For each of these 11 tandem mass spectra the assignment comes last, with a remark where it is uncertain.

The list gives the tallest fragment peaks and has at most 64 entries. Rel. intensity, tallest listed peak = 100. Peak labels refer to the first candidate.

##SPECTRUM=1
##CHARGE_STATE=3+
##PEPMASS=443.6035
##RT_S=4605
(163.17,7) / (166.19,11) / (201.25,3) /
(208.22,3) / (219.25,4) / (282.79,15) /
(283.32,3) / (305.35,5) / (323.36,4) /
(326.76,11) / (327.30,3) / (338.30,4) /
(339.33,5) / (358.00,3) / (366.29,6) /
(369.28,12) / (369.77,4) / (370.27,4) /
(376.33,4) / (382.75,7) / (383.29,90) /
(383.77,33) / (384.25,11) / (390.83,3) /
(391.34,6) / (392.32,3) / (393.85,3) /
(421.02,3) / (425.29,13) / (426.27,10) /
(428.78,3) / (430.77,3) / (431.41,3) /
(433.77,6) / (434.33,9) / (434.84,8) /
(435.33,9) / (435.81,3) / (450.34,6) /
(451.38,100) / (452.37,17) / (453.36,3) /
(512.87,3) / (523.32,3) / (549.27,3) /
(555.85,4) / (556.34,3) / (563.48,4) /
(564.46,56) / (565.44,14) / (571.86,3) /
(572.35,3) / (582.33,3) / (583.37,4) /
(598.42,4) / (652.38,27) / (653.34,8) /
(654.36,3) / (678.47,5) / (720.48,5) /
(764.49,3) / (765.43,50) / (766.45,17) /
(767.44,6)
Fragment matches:
451.38	y1 +K[iTRAQ8plex]
652.38	y3 +SN
326.76	y3++
765.43	y4 +L
564.46	b3 +[iTRAQ8plex]-TAS
764.49	b5 +LS
434.33	y1-NH3
452.37	y1 isotope
653.34	y3 isotope
766.45	y4 isotope
Best hit: [iTRAQ8plex]-TASLSNK[iTRAQ8plex]
Conf.: leaning
Neutral mass: 1327.789 Da

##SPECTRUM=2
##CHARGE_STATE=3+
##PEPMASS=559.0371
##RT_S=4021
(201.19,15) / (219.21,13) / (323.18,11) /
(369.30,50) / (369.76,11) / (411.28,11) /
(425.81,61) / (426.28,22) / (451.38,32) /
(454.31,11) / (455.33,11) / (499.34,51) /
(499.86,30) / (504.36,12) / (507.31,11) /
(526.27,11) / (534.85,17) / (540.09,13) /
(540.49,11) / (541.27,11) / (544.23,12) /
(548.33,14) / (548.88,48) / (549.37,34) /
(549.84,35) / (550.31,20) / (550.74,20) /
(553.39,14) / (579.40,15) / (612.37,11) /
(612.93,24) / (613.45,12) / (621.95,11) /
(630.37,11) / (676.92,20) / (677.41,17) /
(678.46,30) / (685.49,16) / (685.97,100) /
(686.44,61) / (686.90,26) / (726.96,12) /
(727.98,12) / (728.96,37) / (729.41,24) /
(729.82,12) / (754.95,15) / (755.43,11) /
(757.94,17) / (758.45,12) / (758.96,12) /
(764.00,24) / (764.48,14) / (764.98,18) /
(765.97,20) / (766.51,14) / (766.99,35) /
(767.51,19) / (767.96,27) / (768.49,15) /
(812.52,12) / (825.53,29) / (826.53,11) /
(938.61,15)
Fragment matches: nothing assigned
Best hit: unknown
Neutral mass: 1674.089 Da

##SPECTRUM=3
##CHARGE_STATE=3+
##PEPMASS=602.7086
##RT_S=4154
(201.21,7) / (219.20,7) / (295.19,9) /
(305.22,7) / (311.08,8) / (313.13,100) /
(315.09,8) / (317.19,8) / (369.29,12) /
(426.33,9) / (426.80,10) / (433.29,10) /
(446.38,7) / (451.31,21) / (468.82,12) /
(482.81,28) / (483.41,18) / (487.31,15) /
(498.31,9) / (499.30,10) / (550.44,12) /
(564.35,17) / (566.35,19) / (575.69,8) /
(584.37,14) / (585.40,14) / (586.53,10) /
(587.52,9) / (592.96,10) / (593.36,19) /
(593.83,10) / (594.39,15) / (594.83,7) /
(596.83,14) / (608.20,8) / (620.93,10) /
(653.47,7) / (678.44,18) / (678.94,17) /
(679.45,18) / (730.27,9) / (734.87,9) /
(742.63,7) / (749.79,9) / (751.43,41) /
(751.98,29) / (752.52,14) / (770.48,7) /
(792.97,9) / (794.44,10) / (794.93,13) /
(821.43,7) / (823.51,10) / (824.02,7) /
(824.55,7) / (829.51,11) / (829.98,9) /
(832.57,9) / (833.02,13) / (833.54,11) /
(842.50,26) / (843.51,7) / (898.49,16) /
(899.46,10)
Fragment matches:
451.31	y1 +K[iTRAQ8plex]
566.35	y2 +D
679.45	y3 +I
842.50	y4 +Y
369.29	b1++ +[iTRAQ8plex]-K[iTRAQ8plex]
426.33	b2++ +N
482.81	b3++ +I
564.35	b4++ +Y
620.93	b5++ +I
678.44	b6++ +D
433.29	y1-H2O
833.54	b2-H2O
596.83	precursor-H2O+++
843.51	y4 isotope
Best hit: [iTRAQ8plex]-K[iTRAQ8plex]NIYIDK[iTRAQ8plex]
Conf.: fairly confident
Mods: an iTRAQ 8-plex tag on the N-terminus, an iTRAQ 8-plex tag on K1 and an iTRAQ 8-plex tag on K7
Molecular formula: C62[13C]21H140N19[15N]3O21
Monoisotopic mass: 1805.1179 Da
Neutral mass: 1805.104 Da

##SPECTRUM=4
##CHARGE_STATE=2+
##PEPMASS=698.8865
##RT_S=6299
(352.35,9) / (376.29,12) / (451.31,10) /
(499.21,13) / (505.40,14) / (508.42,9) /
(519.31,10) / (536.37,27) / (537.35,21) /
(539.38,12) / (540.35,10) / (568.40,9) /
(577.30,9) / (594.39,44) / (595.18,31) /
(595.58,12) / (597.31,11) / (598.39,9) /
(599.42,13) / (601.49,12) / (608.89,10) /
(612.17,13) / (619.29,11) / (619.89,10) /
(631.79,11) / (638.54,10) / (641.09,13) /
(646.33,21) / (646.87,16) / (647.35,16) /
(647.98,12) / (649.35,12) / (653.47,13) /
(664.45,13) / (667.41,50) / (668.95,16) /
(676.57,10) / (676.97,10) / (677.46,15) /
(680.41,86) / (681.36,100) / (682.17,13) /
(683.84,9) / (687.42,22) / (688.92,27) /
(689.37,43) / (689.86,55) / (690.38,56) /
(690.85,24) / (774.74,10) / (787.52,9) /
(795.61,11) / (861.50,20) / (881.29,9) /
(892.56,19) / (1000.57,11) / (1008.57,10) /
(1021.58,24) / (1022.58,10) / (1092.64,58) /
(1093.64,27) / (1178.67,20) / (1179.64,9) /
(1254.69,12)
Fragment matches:
536.37	y4
892.56	y7 +LNE
1021.58	y8 +E
376.29	b1 +[iTRAQ8plex]-A
505.40	b2 +E
861.50	b5 +LNE
1008.57	b6 +F
519.31	y4-NH3
690.38	precursor-H2O++
1022.58	y8 isotope
Best hit: [iTRAQ8plex]-AELNEFLTR
Conf.: tentative
Neutral mass: 1395.758 Da

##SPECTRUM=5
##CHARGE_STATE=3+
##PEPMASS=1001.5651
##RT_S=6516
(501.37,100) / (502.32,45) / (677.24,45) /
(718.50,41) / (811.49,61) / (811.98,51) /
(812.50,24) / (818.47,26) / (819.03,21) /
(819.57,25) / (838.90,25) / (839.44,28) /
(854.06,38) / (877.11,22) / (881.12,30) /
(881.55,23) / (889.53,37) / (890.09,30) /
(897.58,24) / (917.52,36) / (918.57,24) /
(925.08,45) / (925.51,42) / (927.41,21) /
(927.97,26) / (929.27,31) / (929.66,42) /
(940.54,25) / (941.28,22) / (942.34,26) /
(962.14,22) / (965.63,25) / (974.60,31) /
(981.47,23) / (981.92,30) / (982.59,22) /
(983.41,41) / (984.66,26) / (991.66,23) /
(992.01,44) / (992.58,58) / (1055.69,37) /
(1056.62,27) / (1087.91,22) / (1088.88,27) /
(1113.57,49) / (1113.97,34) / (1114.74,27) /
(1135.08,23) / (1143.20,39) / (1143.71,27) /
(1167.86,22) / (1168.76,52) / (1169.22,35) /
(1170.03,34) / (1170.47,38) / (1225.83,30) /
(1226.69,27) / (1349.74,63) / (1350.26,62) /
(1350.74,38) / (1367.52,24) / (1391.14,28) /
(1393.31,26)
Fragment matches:
1055.69	y6
1225.83	y8 +AV
927.41	y15++
1143.20	y16++ +K[iTRAQ8plex]
718.50	b4
818.47	b10++
854.06	b11++ +A
889.53	b12++ +A
925.08	b13++ +A
974.60	b14++ +V
965.63	b14-H2O++
1056.62	y6 isotope
1226.69	y8 isotope
Best hit: [iTRAQ8plex]-NLADK[iTRAQ8plex]APSMVAAAVTYSK[iTRAQ8plex]PR
Conf.: fairly confident
Mods: an iTRAQ 8-plex tag on the N-terminus, an iTRAQ 8-plex tag on K5 and an iTRAQ 8-plex tag on K18
Molecular formula: C112[13C]21H224N35[15N]3O37S
Monoisotopic mass: 3001.7151 Da
Neutral mass: 3001.673 Da

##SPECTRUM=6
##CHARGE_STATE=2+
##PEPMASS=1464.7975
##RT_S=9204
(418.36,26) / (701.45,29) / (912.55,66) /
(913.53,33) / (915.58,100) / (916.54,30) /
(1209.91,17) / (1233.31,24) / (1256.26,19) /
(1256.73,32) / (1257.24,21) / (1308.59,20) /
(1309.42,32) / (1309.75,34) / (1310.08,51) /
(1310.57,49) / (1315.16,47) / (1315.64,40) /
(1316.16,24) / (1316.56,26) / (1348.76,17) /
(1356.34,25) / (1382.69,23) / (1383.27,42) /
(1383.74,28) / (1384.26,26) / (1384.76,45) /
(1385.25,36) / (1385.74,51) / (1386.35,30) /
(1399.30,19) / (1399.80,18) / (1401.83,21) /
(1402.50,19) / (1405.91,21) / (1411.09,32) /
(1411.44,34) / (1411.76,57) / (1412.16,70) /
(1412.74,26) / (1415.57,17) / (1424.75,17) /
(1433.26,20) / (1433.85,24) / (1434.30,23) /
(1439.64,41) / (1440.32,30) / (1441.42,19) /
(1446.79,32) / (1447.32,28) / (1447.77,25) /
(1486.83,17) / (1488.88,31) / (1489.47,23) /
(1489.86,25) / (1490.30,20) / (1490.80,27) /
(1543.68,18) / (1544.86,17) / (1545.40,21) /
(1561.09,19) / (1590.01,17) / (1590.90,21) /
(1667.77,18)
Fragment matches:
912.55	y9
1401.83	y14
1488.88	y15 +S
1590.01	y16 +T
1256.26	y25++
418.36	b1 +[iTRAQ8plex]-I
701.45	b4 +PAD
915.58	b6 +VD
1383.74	y14-H2O
913.53	y9 isotope
916.54	b6 isotope
1590.90	y16 isotope
Best hit: [iTRAQ8plex]-IPADVDPLTITSSLSSDGVLTVNGPR
Conf.: fairly confident
Mods: an iTRAQ 8-plex tag on the N-terminus
Molecular formula: C120[13C]7H214N33[15N]O44
Monoisotopic mass: 2927.5758 Da
Neutral mass: 2927.580 Da

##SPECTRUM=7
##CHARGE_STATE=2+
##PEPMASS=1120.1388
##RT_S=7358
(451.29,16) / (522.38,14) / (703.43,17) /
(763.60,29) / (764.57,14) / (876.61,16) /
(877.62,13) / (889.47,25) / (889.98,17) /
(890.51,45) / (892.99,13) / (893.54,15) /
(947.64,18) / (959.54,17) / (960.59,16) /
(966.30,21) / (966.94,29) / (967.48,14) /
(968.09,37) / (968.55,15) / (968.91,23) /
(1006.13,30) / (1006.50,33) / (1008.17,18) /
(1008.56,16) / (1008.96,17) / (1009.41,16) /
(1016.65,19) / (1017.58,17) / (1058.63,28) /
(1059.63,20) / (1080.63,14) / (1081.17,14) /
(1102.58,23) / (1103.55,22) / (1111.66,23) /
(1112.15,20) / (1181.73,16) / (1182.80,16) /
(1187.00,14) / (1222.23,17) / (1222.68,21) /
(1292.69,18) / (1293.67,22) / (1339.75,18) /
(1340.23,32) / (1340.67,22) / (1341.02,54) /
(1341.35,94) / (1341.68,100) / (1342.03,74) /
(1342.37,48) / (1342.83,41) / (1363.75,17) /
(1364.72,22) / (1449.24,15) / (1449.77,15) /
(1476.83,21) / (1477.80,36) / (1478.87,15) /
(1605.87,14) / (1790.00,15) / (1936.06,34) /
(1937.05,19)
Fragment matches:
451.29	y1 +K[iTRAQ8plex]
522.38	y2 +A
763.60	y5 +GAL
876.61	y6 +I
947.64	y7 +A
1181.73	y9 +AY
703.43	b4
959.54	b6 +QQ
1058.63	b7 +V
1292.69	b9 +AY
1363.75	b10 +A
1476.83	b11 +I
764.57	y5 isotope
1059.63	b7 isotope
Best hit: [iTRAQ8plex]-GQNVQQVAYAIGALAK[iTRAQ8plex]
Conf.: fairly confident
Mods: an iTRAQ 8-plex tag on the N-terminus and an iTRAQ 8-plex tag on K16
Molecular formula: C86[13C]14H167N27[15N]2O28
Monoisotopic mass: 2238.2946 Da
Neutral mass: 2238.263 Da

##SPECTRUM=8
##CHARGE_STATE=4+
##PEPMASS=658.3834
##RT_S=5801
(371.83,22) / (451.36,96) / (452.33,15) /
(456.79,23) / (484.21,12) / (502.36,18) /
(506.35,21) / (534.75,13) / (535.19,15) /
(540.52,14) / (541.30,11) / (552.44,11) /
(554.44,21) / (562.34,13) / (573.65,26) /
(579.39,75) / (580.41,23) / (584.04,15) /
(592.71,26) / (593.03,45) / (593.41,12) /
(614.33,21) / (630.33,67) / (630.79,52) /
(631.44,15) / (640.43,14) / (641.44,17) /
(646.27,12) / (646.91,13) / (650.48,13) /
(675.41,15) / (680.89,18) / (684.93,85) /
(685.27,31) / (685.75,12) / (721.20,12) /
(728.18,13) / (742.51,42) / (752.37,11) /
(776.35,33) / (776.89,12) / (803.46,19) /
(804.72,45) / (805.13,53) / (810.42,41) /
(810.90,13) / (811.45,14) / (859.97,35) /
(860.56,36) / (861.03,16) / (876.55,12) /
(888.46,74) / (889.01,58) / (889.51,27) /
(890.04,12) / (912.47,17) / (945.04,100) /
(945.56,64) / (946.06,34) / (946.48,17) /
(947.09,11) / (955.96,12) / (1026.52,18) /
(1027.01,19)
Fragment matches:
451.36	y1 +K[iTRAQ8plex]
579.39	y2 +Q
742.51	y3 +Y
912.47	y5 +GL
728.18	y10++
810.42	b9++
859.97	b10++ +V
888.46	b11++ +G
945.04	b12++ +L
1026.52	b13++ +Y
562.34	y2-NH3
452.33	y1 isotope
580.41	y2 isotope
Best hit: [iTRAQ8plex]-NK[iTRAQ8plex]DPLNETVVGLYQK[iTRAQ8plex]
Conf.: confident
Mods: an iTRAQ 8-plex tag on the N-terminus, an iTRAQ 8-plex tag on K2 and an iTRAQ 8-plex tag on K15
Molecular formula: C97[13C]21H196N29[15N]3O34
Monoisotopic mass: 2629.5207 Da
Neutral mass: 2629.504 Da

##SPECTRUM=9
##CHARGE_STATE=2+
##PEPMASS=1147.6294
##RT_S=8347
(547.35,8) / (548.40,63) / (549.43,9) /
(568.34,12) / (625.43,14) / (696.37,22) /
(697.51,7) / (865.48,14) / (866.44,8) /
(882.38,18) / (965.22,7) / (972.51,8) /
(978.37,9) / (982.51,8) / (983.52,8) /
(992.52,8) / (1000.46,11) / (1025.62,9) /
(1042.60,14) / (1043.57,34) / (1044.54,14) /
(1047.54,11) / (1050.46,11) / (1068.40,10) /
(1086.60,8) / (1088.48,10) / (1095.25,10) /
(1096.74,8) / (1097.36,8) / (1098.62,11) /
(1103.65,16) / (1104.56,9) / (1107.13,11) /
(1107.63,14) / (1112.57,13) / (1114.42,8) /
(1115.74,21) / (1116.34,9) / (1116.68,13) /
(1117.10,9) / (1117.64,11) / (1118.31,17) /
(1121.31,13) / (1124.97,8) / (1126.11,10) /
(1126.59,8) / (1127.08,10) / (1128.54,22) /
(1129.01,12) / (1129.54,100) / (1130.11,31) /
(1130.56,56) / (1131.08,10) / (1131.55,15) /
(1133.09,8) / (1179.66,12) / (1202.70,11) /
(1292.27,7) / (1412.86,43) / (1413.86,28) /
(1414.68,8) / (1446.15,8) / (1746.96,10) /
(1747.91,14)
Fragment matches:
548.40	y2 +PK[iTRAQ8plex]
1115.74	y7
1202.70	y8 +S
1412.86	y10 +PL
568.34	b7
625.43	b8 +G
696.37	b9 +A
882.38	b11 +GE
1179.66	b14 +PLS
1746.96	b19
1098.62	y7-NH3
549.43	y2 isotope
697.51	b9 isotope
1413.86	y10 isotope
Best hit: [Acetyl]-AAAVAAAGAGEPLSPEELVPK[iTRAQ8plex]
Conf.: fairly confident
Mods: acetylation on the N-terminus and an iTRAQ 8-plex tag on K21
Molecular formula: C95[13C]7H168N25[15N]O33
Monoisotopic mass: 2293.2472 Da
Neutral mass: 2293.244 Da

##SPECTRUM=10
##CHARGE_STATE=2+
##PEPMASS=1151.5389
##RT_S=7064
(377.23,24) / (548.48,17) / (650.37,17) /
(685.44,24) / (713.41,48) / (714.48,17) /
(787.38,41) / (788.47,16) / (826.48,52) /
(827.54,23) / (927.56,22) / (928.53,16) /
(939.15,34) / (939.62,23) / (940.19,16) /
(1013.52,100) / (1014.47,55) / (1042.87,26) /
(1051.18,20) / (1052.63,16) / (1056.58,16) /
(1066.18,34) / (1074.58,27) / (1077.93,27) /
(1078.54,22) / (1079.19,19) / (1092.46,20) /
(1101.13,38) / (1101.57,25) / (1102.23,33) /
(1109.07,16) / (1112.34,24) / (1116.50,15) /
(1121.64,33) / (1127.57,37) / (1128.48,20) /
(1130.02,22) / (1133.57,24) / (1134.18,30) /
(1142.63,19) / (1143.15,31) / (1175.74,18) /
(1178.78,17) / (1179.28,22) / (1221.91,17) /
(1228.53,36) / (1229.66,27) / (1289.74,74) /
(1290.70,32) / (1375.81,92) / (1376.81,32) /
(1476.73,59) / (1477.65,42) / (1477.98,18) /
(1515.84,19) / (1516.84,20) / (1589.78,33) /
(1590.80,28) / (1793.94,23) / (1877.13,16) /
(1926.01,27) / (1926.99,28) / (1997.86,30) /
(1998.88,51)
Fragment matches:
377.23	y3 +AMR
650.37	y6 +ASD
787.38	y7 +H
1013.52	y9 +PE
1127.57	y10 +N
1228.53	y11 +T
1375.81	y12 +F
1476.73	y13 +T
1589.78	y14 +I
713.41	b4
826.48	b5 +I
927.56	b6 +T
1074.58	b7 +F
1175.74	b8 +T
1289.74	b9 +N
1515.84	b11 +PE
1926.01	b15
548.48	b3-H2O
1056.58	b7-H2O
685.44	a4
1793.94	y16 or b14-NH3
1142.63	precursor-H2O++
714.48	b4 isotope
788.47	y7 isotope
827.54	b5 isotope
928.53	b6 isotope
1014.47	y9 isotope
1128.48	y10 isotope
1229.66	y11 isotope
1290.70	b9 isotope
1376.81	y12 isotope
1477.65	y13 isotope
1516.84	b11 isotope
1590.80	y14 isotope
1926.99	b15 isotope
Best hit: [iTRAQ8plex]-GFGFITFTNPEHASDAMR
Conf.: confident
Mods: an iTRAQ 8-plex tag on the N-terminus
Molecular formula: C96[13C]7H152N27[15N]O30S
Monoisotopic mass: 2301.1155 Da
Neutral mass: 2301.063 Da

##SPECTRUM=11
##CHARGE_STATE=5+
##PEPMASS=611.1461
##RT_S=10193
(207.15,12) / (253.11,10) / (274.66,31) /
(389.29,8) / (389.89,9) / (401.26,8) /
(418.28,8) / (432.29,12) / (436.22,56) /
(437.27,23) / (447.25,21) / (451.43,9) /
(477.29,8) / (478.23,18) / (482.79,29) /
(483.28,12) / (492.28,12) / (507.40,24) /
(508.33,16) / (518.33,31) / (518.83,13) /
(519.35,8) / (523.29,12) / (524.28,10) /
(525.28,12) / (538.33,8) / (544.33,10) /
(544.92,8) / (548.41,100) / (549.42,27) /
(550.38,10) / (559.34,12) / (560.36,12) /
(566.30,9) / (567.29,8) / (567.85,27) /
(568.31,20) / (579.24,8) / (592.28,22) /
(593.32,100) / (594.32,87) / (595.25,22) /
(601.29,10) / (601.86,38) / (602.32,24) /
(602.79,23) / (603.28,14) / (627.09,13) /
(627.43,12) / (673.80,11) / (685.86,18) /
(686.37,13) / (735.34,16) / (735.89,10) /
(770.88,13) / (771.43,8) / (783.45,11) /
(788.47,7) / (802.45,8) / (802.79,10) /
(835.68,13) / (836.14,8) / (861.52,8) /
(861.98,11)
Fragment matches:
451.43	y1 +K[iTRAQ8plex]
548.41	y2 +P
274.66	y2++
477.29	y6++
418.28	b1 +[iTRAQ8plex]-I
560.36	b3 +AA
518.33	b8++
861.52	b14++
549.42	y2 isotope
Best hit: [iTRAQ8plex]-IAAFADAAVDPIDFPLAPAYAVPK[iTRAQ8plex]
Conf.: fairly confident
Mods: an iTRAQ 8-plex tag on the N-terminus and an iTRAQ 8-plex tag on K24
Molecular formula: C131[13C]14H223N31[15N]2O38
Monoisotopic mass: 3050.6942 Da
Neutral mass: 3050.694 Da

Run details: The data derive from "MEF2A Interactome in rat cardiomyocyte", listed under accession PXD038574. The sample derives from Rattus norvegicus. Digestion: trypsin. Which instrument and fragmentation? Orbitrap Fusion and CID. Fragment masses are of low resolution, good to about 0.5 m/z.